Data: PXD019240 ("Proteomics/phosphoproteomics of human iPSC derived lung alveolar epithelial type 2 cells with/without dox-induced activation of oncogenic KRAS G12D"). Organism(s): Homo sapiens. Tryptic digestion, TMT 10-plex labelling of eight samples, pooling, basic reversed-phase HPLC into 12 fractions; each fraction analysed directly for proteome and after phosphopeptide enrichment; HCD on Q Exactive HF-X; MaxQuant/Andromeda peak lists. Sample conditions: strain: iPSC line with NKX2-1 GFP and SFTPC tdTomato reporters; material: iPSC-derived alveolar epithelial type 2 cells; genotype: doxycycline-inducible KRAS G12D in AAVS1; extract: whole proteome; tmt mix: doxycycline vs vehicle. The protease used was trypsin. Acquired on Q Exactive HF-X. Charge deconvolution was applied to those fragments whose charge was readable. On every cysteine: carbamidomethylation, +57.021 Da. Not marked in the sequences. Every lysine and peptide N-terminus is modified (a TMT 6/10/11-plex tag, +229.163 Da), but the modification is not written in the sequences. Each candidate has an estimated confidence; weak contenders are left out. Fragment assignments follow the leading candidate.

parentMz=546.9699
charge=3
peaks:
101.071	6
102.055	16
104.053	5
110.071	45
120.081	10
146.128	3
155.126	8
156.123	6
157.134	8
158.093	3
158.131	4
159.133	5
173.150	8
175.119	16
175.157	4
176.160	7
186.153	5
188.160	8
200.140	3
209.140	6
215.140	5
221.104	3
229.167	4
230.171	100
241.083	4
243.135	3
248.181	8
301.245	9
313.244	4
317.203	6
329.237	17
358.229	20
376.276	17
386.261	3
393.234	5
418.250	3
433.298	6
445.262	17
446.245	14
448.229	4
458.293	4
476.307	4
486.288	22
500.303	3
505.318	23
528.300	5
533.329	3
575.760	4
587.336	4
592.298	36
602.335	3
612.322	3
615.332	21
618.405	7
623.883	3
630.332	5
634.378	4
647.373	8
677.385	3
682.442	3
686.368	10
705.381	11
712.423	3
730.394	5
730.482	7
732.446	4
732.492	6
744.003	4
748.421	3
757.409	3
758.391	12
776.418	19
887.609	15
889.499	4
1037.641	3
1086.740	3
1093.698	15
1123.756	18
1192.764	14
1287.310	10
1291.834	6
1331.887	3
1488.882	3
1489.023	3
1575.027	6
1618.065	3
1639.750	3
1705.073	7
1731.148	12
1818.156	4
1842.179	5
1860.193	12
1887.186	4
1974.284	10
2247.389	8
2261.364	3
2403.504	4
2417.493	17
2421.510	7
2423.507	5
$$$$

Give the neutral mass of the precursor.
1637.888 Da, calculated as (m/z − 1.00728) × 3.

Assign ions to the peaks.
[(376.28, "y1 +K"), (505.32, "y2 +E"), (618.41, "y3 +I"), (732.45, "y4 +N"), (317.20, "b1 +S"), (445.26, "b2 +Q"), (592.30, "b3 +M[+15.9949]"), (705.38, "b4 +L"), (776.42, "b5 +A"), (528.30, "b3-64"), (712.42, "b5-64"), (677.39, "a4"), (748.42, "a5"), (101.07, "imm Q"), (102.06, "imm E"), (104.05, "imm M"), (230.17, "cleaved tag")]

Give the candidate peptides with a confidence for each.
1. SQM[+15.9949]LAMNIEK (near certain, 99%)

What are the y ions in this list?
y1, y2, y3 and y4.

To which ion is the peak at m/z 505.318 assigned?
Identity of m/z 505.318: y2 - the last 2 residues (EK), charge 1+.

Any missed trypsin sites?
There are none.